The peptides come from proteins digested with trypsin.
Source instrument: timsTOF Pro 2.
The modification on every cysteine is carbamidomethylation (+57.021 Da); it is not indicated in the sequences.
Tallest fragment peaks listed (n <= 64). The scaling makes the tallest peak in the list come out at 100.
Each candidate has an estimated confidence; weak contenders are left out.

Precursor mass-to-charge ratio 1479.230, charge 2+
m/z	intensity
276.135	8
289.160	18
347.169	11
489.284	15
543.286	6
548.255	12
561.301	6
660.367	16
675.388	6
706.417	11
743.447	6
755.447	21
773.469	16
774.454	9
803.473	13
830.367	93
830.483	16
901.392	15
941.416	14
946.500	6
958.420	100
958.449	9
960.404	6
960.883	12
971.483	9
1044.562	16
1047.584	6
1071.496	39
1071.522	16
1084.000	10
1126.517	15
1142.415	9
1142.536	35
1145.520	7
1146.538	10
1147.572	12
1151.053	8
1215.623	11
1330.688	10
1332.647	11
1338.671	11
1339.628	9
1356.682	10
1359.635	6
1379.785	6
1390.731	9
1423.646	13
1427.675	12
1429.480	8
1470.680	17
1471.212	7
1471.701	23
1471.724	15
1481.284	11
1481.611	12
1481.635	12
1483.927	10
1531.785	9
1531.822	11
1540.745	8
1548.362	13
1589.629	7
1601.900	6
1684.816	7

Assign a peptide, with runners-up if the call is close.
FGAALTVLGDVNGDSLADVAIGAPGEEENR
Certainty: 99%

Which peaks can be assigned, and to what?
b3 276.135, y2 289.160, b4 347.169, b6-18 543.286, b6 561.301, b7 660.367, b8-18 755.447, b8 773.469, y7 830.367, b9 830.483, y8 901.392, y9 958.420, b11 1044.562, y10 1071.496, y22-18^2 1084.000, y11 1142.536, b13 1215.623, b14 1330.688, y27-18^2 1332.647, y13-17 1339.628, y14 1427.675, precursor-17^2 1470.680, y15 1540.745

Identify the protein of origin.
Integrin alpha-D (Itgad, Q3V0T4), residues 529 to 558 (shared; other genes: 1).